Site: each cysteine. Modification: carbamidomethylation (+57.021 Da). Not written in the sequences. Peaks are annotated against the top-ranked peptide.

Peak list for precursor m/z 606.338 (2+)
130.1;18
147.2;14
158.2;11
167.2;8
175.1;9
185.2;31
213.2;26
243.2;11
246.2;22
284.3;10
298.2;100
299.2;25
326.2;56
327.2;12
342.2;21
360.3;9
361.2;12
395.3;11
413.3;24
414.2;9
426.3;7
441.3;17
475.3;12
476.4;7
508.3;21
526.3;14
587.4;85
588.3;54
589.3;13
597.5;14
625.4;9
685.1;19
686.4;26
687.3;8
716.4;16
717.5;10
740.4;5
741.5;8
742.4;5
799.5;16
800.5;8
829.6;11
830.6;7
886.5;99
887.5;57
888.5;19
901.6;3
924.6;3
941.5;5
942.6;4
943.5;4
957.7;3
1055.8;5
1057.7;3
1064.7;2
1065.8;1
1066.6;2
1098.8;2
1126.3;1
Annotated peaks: y1+ 147.2; y2+ 246.2; y3+ 361.2; y5+ 587.4; y6+ 686.4; y7+ 799.5; y8+ 886.5; b2+ 326.2; b3+ 413.3; b4+ 526.3; b5+ 625.4; y1-NH3+ 130.1; b3-H2O+ 395.3; b4-H2O+ 508.3; a2+ 298.2; b3+ isotope 414.2; y6+ isotope 687.3; y7+ isotope 800.5; y8+ isotope 887.5
Match: [+26.0157]-LWSLVPEDVK 0.85; alternatively another sequence or form 0.15
Modifications: an acetaldehyde adduct on the N-terminus
Calculated monoisotopic mass: 1210.6598 Da
Backbone bonds with an ion: 7 of 9
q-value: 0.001
Order not fixed by the main ion series: L1-W2, P6-E7

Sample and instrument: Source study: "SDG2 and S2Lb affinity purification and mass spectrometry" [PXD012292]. Sample from Arabidopsis thaliana. Conditions of this sample: material: seedlings; time: 10 days old. The digesting enzyme was trypsin. The experiment used Orbitrap Fusion as its mass spectrometer. Fragments were measured at unit resolution, so match them within 0.5 m/z.